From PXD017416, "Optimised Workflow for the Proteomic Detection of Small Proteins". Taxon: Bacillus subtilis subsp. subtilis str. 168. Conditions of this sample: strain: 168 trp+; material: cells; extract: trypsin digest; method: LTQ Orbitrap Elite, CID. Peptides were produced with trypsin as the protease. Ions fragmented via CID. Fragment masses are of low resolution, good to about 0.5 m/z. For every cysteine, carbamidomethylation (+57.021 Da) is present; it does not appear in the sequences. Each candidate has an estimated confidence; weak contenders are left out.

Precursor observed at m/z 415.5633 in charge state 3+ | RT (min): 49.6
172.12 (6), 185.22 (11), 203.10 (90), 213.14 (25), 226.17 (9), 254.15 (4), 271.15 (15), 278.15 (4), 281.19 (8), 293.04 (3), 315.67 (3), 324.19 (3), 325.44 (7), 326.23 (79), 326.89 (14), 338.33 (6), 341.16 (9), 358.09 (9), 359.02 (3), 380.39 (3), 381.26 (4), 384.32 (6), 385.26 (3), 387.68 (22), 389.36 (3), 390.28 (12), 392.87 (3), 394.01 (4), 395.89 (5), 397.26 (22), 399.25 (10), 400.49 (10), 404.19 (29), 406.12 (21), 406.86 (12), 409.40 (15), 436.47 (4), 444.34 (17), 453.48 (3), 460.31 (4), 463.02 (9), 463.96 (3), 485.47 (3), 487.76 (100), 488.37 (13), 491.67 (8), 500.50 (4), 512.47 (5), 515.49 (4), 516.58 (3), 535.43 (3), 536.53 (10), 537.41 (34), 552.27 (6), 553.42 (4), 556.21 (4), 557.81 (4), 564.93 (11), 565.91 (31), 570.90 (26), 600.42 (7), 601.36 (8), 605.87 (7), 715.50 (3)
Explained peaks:
- 399.25: y3 +SHR
- 338.33: y5(2+) +YI
- 387.68: y6(2+) +V
- 444.34: y7(2+) +I
- 487.76: y8(2+) +S
- 537.41: y9(2+) +V
- 565.91: y10(2+) +G
- 172.12: b2 +NG
- 271.15: b3 +V
- 358.09: b4 +S
- 254.15: b3-NH3
- 341.16: b4-NH3
- 359.02: b4 iso1
Leading candidate: NGVSIVYISHR
Chance of being right: 0.99
Other possibilities: none found
Modifications: none; Chemical formula: C55H89N17O16; Monoisotopic mass: 1243.6673 Da; Precursor error: +0.6 ppm; Share of listed intensity explained: 32%; Bonds covered: 7 of 10; Organism: Bacillus subtilis; Precursor neutral mass: 1243.668 Da